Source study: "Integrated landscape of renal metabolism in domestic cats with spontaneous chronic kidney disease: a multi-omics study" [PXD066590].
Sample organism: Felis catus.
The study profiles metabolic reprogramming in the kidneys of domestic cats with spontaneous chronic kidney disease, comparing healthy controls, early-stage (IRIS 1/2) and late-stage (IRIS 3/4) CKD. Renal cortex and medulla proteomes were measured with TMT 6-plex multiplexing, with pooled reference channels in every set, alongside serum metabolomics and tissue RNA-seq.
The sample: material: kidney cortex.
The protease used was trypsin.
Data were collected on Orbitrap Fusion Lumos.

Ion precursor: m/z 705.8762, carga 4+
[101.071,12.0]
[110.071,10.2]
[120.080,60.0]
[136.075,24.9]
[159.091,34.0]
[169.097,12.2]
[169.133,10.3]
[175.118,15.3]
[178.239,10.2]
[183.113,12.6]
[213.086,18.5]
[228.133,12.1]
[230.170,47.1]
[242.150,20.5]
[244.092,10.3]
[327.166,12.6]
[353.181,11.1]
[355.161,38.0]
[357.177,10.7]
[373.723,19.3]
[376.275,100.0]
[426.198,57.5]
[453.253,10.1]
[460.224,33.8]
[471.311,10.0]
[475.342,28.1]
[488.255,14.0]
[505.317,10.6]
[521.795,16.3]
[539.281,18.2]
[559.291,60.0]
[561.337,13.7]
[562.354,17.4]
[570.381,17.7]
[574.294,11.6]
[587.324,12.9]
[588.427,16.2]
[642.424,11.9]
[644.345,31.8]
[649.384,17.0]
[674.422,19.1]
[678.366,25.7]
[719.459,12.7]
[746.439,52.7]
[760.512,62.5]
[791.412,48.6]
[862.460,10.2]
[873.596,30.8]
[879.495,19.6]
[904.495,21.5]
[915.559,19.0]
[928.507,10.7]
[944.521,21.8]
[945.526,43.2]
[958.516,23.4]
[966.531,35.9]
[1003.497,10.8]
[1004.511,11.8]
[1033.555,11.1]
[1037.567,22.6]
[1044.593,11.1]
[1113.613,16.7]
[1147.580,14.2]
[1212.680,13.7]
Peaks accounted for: 376.275 -> y1, 120.080 -> Imm-F, 746.439 -> y4, 791.412 -> b5, 230.170 -> whole tag, 159.091 -> Imm-W, 644.345 -> b4, 958.516 -> y6, 904.495 -> b6, 373.723 -> y4 2+, 562.354 -> y2, 649.384 -> y3, 1147.580 -> b8, 488.255 -> b2, 587.324 -> b3, 101.071 -> Imm-Q, 357.177 -> int. LQD
Peptide candidates:
1) (tmt)-EEVGFLQDVELQVFPDPSWK(tmt) (99%)
Modified residues: a TMT 6/10/11-plex tag on the N-terminus and a TMT 6/10/11-plex tag on K20; Calculated monoisotopic mass: 2819.4787 Da; Precursor mass error: -1.1 ppm; Matched intensity: 36%; Cleavages seen: 11 of 19; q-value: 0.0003; Organism: Felis catus; Measured neutral mass: 2819.476 Da; Stretches of unproven order: E1-E2, Q7-D8, V9-F14, P15-D16